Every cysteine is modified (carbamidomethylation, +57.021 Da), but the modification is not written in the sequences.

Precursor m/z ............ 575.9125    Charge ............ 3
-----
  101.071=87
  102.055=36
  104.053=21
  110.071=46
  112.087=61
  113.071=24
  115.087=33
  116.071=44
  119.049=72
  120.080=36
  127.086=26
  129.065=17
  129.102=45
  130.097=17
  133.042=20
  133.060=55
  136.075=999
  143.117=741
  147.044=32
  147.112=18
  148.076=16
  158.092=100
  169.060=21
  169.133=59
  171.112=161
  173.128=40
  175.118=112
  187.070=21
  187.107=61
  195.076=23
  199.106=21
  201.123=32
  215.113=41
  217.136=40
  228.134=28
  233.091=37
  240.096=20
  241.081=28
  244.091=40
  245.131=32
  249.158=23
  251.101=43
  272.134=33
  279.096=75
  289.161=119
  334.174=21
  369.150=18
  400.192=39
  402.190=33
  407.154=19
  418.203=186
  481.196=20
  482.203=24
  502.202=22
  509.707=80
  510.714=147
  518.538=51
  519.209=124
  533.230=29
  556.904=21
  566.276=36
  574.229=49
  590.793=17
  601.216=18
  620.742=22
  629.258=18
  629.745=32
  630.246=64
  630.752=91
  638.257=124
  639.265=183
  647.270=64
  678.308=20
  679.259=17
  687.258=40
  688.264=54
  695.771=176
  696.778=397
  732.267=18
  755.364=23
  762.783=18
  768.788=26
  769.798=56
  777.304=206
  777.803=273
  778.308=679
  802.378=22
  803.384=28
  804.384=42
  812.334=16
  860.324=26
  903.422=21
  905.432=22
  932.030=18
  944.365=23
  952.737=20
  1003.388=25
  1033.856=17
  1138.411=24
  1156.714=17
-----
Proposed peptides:
1. GLYDQEGCRNDEGGR (99%)
Theoretical neutral mass: 1724.7173 Da
Intensity explained: 66%
Protein: Bm5273 (Bm5273, A0A0I9R321)
Protein positions: 55-69
Organism: Brugia malayi
Observed mass: 1724.716 Da
Order taken from the database: Q5-E6
Peak labels:
175.118 y1
289.161 y3
418.203 y4
533.230 y5
647.270 y6
402.190 y7++
482.203 y8++
510.714 y9++
639.265 y11++
696.778 y12++
778.308 y13++
519.209 y13+++
556.904 y14+++
171.112 b2
334.174 b3
158.092 y1-NH3
215.113 y2-NH3
272.134 y3-NH3
400.192 y4-H2O
629.258 y6-H2O
630.246 y6-NH3
1003.388 y9-NH3
502.202 y9-NH3++
630.752 y11-NH3++
688.264 y12-NH3++
769.798 y13-NH3++
143.117 a2
169.060 int EG-H2O
187.070 int EG
244.091 int DQ
251.101 int YD-CO
279.096 int YD
407.154 int YDQ
101.071 immonium Q
102.055 immonium E
112.087 immonium R-NH3
133.042 immonium C(cam)
136.075 immonium Y

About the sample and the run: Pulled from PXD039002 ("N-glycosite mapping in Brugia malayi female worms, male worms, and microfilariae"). The material is from Brugia malayi. Experimental condition: material: whole worms; time: adult male; treatment: PNGase F deglycosylation in 18O water; extract: total tryptic peptides (no enrichment). The enzyme used for digestion was trypsin. The instrument in this experiment was Q Exactive.